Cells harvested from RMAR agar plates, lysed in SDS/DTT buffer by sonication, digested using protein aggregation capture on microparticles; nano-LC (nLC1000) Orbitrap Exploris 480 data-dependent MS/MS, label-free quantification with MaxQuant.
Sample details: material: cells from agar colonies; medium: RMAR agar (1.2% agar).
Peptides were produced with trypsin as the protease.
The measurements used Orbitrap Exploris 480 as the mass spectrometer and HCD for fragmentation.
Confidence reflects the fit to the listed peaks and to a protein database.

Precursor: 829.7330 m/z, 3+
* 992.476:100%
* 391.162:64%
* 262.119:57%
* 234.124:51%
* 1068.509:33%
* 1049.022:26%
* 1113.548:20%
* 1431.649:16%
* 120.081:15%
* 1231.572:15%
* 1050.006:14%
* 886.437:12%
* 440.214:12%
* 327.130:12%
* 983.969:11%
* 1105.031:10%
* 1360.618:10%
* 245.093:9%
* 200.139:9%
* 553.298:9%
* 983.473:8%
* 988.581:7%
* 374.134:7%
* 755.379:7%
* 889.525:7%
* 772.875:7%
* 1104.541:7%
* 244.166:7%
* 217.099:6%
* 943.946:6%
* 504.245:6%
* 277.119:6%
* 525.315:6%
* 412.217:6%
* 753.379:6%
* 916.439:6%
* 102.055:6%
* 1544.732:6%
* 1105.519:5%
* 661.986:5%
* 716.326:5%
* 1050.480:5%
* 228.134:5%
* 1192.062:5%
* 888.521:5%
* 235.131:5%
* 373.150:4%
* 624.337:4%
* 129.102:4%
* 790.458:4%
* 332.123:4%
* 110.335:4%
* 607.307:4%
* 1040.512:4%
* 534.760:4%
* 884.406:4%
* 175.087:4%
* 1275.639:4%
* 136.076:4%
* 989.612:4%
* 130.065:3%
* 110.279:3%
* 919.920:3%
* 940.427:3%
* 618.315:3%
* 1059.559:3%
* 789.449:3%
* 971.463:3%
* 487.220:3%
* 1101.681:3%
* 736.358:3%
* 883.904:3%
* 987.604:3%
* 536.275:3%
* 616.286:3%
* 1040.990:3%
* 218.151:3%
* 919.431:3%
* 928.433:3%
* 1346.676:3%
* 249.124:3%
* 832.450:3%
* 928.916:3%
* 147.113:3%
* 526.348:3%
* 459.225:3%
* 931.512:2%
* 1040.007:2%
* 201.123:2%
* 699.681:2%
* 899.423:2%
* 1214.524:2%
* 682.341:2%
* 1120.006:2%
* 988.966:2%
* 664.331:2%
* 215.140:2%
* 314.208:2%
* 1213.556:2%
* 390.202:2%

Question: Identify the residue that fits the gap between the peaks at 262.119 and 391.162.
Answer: Spacing 129.043 -> glutamate (E), residue mass 129.043.

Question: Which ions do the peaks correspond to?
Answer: 102.06 is E immonium, 120.08 is F immonium, 129.10 is y1-18, 136.08 is Y immonium, 147.11 is y1, 200.14 is y2-18, 201.12 is y2-17, 218.15 is y2, 228.13 is internal-NL, 234.12 is a2, 245.09 is b2-17, 249.12 is internal-FE-28, 262.12 is b2, 277.12 is internal-FE, 327.13 is internal-PDN, 373.15 is b3-18, 374.13 is b3-17, 390.20 is internal-FEL, 391.16 is b3, 440.21 is internal-LPDN, 487.22 is b4-17, 504.25 is b4, 534.76 is y9(2+), 553.30 is internal-PDNLL, 616.29 is y10(2+), 618.32 is y5, 624.34 is internal-PDNLLA, 699.68 is y18(3+), 716.33 is b6, 755.38 is y6, 772.88 is y13(2+), 886.44 is y15(2+), 943.95 is y16(2+), 971.46 is y8, 983.47 is y17-18(2+), 983.97 is y17-17(2+), 992.48 is y17(2+), 1040.01 is y18-18(2+), 1040.51 is y18-17(2+), 1049.02 is y18(2+), 1068.51 is y9, 1104.54 is y19-18(2+), 1105.03 is y19-17(2+), 1113.55 is y19(2+), 1213.56 is y10-18, 1231.57 is y10, 1360.62 is y11, 1431.65 is y12, 1544.73 is y13

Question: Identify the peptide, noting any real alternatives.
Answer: NFELPDNLLAEYPSEHRDEAK (prob. 0.99)